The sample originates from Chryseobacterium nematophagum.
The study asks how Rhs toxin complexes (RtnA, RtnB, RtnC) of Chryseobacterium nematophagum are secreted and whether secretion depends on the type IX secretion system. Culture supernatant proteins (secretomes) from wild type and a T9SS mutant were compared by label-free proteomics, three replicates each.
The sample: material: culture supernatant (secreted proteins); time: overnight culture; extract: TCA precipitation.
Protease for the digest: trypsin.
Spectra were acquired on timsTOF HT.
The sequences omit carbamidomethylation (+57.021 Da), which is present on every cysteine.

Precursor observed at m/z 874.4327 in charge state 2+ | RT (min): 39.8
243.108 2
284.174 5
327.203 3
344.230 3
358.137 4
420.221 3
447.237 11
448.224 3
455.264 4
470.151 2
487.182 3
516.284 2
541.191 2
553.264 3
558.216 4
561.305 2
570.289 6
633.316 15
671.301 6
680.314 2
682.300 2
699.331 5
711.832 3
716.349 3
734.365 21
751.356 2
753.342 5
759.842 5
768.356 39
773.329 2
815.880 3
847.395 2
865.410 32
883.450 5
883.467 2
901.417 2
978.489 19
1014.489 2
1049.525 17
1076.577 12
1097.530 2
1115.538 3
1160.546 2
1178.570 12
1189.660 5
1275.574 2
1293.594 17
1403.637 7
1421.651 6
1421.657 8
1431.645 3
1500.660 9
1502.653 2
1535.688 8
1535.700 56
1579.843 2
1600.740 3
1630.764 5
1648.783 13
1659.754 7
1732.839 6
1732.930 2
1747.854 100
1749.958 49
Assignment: VINQDEALMTWYHK [near certain, 99%]
Modifications: none
Formula: C79H118N20O23S
Calculated mass: 1746.8399 Da
Error: +6.2 ppm
Backbone bonds with an ion: 12 of 13
Organism: Chryseobacterium nematophagum
Neutral mass: 1746.851 Da
Stretches of unproven order: H13-K14
Annotated peaks:
- 243.108: internal-NQ
- 284.174: y2+
- 327.203: b3+
- 358.137: internal-NQD
- 447.237: y3+
- 455.264: b4+
- 487.182: internal-NQDE
- 553.264: b5-NH3+
- 570.289: b5+
- 633.316: y4+
- 682.300: b6-NH3+
- 699.331: b6+
- 716.349: y5-H2O+
- 734.365: y5+
- 753.342: b7-NH3+
- 759.842: y12-NH3++
- 768.356: y12++
- 815.880: y13-H2O++
- 847.395: y6-H2O+
- 865.410: y6+
- 883.450: b8+
- 978.489: y7+
- 1014.489: b9+
- 1049.525: y8+
- 1097.530: b10-H2O+
- 1115.538: b10+
- 1160.546: y9-H2O+
- 1178.570: y9+
- 1275.574: y10-H2O+
- 1293.594: y10+
- 1403.637: y11-H2O+
- 1421.651: y11+
- 1535.700: y12+
- 1630.764: y13-H2O+
- 1648.783: y13+
- 1747.854: p+